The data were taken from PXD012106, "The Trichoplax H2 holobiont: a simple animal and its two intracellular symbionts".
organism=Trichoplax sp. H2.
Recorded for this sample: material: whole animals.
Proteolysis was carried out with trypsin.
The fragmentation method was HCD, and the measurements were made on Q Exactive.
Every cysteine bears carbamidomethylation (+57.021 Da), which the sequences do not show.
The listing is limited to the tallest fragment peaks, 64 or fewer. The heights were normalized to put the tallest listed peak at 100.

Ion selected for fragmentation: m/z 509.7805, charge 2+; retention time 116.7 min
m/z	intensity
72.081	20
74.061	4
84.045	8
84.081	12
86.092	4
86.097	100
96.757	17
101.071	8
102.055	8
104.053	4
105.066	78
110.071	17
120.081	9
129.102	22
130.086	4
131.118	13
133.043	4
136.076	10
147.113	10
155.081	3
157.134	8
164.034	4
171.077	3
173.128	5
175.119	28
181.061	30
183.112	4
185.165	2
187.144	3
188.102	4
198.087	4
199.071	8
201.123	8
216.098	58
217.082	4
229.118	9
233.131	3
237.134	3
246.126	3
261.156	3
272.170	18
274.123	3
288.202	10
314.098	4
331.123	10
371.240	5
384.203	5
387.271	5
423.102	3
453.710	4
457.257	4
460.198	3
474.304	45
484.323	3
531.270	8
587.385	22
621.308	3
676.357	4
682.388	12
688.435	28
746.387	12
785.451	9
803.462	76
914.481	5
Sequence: SQDTLSVIR 99%
Theoretical neutral mass: 1017.5455 Da
Precursor error: +1.0 ppm
Share of listed intensity explained: 56%
Bond coverage: 7 of 8
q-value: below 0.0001
Neutral mass: 1017.546 Da
Order not fixed by the main ion series: S1-Q2
Matched peaks:
  72.08 imm(V)
  74.06 imm(T)
  84.05 imm(Q-NH3)
  86.10 imm(L/I)
  101.07 imm(Q)
  173.13 internal LS-CO
  175.12 y1
  183.11 internal LS-H2O
  188.10 a2
  198.09 b2-H2O
  199.07 b2-NH3
  201.12 internal LS
  216.10 b2
  217.08 internal DT
  288.20 y2
  314.10 b3-NH3
  331.12 b3
  387.27 y3
  457.26 y8-H2O++
  474.30 y4
  587.39 y5
  688.44 y6
  785.45 y7-H2O
  803.46 y7